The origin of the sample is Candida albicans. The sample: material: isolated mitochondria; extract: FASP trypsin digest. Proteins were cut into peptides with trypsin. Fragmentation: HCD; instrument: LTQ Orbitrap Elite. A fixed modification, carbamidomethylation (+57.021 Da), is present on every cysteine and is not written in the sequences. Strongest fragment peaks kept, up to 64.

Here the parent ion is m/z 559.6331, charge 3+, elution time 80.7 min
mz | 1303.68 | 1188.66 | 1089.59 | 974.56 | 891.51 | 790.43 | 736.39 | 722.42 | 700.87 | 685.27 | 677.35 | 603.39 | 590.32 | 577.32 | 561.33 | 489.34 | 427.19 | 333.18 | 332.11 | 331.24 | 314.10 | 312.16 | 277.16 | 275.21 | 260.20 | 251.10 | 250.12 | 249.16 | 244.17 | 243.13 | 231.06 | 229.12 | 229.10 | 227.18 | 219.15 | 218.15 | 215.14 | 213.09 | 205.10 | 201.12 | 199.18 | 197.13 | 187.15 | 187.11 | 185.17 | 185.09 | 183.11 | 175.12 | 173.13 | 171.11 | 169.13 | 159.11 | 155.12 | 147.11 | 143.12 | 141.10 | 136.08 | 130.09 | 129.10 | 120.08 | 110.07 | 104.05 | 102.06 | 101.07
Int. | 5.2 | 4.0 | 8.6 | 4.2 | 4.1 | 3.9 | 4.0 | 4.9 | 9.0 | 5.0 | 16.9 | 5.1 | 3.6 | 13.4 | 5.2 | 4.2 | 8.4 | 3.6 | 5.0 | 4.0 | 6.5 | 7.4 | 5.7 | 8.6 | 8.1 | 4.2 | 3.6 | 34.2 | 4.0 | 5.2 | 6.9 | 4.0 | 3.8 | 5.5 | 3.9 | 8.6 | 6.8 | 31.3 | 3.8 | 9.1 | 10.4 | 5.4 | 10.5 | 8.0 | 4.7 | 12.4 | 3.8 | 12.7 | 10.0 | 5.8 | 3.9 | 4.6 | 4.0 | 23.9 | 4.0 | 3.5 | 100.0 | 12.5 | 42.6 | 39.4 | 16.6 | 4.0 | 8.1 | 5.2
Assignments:
ion	m/z
y1	147.11
y2	275.21
y4	489.34
y5	603.39
y8	974.56
y9	1089.59
y10	1188.66
y11	1303.68
y12²⁺	700.87
b2	277.16
y1-H2O	129.10
y1-NH3	130.09
a2	249.16
internal PDV	312.16
internal PDVD	427.19
internal PDVDEE	685.27
immonium E	102.06
immonium Y	136.08
Sequences that fit:
1. IYPDVDEELNTIKK, near certain, 99%
Formula: C75H121N17O26 | Mass error: +6.3 ppm | Intensity explained: 46% | Cleavages seen: 9 of 13 | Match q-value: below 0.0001 | Source protein: Uncharacterized protein (CAALFM_C402330CA, Q5AF36) | Species: Candida albicans | Measured neutral mass: 1675.877 Da | Order not shown by the fragments: I1-Y2, E7-L9, T11-I12